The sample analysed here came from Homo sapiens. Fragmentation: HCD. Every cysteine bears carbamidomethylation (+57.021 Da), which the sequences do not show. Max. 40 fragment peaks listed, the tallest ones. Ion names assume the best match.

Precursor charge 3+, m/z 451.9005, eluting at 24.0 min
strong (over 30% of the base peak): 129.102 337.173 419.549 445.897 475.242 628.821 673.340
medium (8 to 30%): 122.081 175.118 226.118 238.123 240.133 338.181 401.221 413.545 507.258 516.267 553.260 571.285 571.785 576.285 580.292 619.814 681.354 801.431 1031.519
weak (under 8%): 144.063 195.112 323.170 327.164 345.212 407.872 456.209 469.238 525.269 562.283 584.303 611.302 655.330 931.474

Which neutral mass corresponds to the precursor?
Mass (neutral) 1352.680 Da, computed as (m/z − 1.00728) × 3.

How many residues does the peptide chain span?
A total of 11 residues.

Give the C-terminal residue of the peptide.
R = arginine.

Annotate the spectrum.
- y1 +R, 175.118
- y2 +Y, 338.181
- y3 +H, 475.242
- y3^2, 238.123
- y4 +T, 576.285
- y5 +P, 673.340
- y5^2, 337.173
- y6 +K, 801.431
- y6^2, 401.221
- y8 +TE, 1031.519
- y8^2, 516.267
- y9^2 +Q, 580.292
- y10^2 +P, 628.821
- y10^3, 419.549
- b2 +PP, 195.112
- b3 +Q, 323.170
- b5 +TE, 553.260
- b6 +K, 681.354
- y5-H2O, 655.330
- y8-H2O^2, 507.258
- y9-H2O^2, 571.285
- y9-NH3^2, 571.785
- y10-H2O^2, 619.814
- p-H2O^3, 445.897
- int. PQ, 226.118
- int. PQT, 327.164
- int. PQTE, 456.209
- int. PQTEK, 584.303

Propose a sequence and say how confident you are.
1. PPQTEKPTHYR, near certain